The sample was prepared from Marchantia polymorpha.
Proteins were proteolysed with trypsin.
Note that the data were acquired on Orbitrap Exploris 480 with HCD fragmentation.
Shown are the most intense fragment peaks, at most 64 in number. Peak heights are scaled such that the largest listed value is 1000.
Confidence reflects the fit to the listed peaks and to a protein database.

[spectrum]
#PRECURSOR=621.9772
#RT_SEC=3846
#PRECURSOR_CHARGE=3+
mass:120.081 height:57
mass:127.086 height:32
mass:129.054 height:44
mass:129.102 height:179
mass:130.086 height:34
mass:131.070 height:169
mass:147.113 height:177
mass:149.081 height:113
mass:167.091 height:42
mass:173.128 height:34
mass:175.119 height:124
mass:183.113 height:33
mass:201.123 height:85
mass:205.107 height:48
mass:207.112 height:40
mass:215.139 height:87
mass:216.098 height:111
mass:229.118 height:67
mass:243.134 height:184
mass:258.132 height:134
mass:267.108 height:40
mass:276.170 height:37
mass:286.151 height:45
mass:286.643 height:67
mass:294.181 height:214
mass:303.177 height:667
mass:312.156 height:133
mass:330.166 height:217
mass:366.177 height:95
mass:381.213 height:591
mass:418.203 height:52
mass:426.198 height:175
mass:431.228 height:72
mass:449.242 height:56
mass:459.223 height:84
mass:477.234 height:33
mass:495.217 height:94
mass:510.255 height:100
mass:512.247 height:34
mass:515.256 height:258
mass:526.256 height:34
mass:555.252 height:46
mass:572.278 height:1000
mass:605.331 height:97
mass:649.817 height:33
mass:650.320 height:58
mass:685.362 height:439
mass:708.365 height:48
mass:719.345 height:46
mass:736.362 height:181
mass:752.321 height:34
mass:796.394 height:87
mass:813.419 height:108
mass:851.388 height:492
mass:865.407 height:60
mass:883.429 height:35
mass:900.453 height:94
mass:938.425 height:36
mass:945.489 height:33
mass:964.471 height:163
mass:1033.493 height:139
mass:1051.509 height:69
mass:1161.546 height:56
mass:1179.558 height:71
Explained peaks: [(175.119, "y1 +R"), (303.177, "y2 +Q"), (418.203, "y3 +D"), (515.256, "y4 +P"), (258.132, "y4++"), (572.278, "y5 +G"), (286.643, "y5++"), (685.362, "y6 +I"), (813.419, "y7 +Q"), (900.453, "y8 +S"), (229.118, "b2 +VE"), (366.177, "b3 +H"), (495.217, "b4 +E"), (736.362, "b6 +QI"), (851.388, "b7 +D"), (426.198, "b7++"), (964.471, "b8 +L"), (1051.509, "b9 +S"), (526.256, "b9++"), (1179.558, "b10 +Q"), (286.151, "y2-NH3"), (555.252, "y5-NH3"), (796.394, "y7-NH3"), (883.429, "y8-NH3"), (1033.493, "b9-H2O"), (1161.546, "b10-H2O"), (201.123, "a2"), (708.365, "a6"), (216.098, "internal-SQ"), (267.108, "internal-EH")]
Rank 1: VEHEQIDLSQIGPDQR
Confidence: very high
Could also be: none
Chemical formula: C78H126N24O29; Calculated mass: 1862.9123 Da; Intensity explained: 61%; Observed mass: 1862.910 Da; Residues whose order the peaks leave open: V1-E2, Q5-I6